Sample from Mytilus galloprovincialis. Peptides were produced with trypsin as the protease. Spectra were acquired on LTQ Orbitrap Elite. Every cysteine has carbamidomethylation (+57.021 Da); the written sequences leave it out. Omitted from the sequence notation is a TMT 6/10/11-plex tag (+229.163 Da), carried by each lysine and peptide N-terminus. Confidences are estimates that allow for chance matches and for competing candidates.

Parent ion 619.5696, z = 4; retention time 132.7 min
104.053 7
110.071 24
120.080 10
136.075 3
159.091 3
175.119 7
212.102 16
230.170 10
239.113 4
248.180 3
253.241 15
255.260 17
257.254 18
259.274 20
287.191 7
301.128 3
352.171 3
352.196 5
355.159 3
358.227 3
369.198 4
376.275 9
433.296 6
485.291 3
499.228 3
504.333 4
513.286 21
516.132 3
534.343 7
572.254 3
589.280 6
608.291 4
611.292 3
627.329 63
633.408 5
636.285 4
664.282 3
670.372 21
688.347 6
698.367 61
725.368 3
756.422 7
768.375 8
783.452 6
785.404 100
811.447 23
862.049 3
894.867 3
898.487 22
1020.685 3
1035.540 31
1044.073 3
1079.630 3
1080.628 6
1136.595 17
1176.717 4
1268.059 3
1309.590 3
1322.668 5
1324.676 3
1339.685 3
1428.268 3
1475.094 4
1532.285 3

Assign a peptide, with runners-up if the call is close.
{"GPENALMPNWTHLPVGYHGR": "99%"}

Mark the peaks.
imm(M) (104.053) | imm(H) (110.071) | imm(Y) (136.075) | imm(W) (159.091) | y(1) (175.119) | internal-PN (212.102) | whole tag (230.170) | internal-TH (239.113) | b(1) (287.191) | internal-NW (301.128) | y(3)-17 (352.171) | internal-THL (352.196) | y(3) (369.198) | a(3) (485.291) | internal-PNWT (499.228) | b(3) (513.286) | y(5)-17 (572.254) | y(5) (589.280) | internal-PVGYHG (611.292) | b(4) (627.329) | internal-PNWTH (636.285) | a(5) (670.372) | y(6) (688.347) | b(5) (698.367) | y(7)-17 (768.375) | a(6) (783.452) | y(7) (785.404) | b(6) (811.447) | y(8) (898.487) | y(9) (1035.540) | y(10) (1136.595) | y(11) (1322.668)

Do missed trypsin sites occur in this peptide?
It has none.

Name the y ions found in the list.
y1, y3, y5, y6, y7, y8, y9, y10 and y11.